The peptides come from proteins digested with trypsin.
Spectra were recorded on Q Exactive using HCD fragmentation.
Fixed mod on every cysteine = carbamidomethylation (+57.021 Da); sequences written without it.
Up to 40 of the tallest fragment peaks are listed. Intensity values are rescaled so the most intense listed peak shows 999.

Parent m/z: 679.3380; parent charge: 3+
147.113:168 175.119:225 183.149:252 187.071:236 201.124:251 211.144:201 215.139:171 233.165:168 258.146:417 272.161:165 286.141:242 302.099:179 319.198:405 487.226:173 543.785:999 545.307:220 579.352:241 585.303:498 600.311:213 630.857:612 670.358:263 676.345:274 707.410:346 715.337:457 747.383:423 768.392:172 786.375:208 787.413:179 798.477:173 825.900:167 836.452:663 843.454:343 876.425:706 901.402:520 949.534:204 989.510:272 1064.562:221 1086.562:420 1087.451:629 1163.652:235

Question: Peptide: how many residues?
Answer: 18 residues in total.

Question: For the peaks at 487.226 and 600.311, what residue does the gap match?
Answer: A difference of 113.085 is observed; it matches leucine or isoleucine (L/I), residue mass 113.084.

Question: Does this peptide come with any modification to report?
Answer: No, none.

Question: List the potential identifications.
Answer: SRENLDADADLEQFLTAK
Chance of being right: 0.99

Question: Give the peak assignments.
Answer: y1 +K at 147.113 | y3 +TA at 319.198 | y5 +FL at 579.352 | y6 +Q at 707.410 | y7 +E at 836.452 | y8 +L at 949.534 | y9 +D at 1064.562 | b4 at 487.226 | b5 +L at 600.311 | b6 +D at 715.337 | b7 +A at 786.375 | b8 +D at 901.402 | y2-NH3 at 201.124 | int. DAD at 302.099

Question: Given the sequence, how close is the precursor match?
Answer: Error +3.1 ppm vs. calculated m/z 679.3359.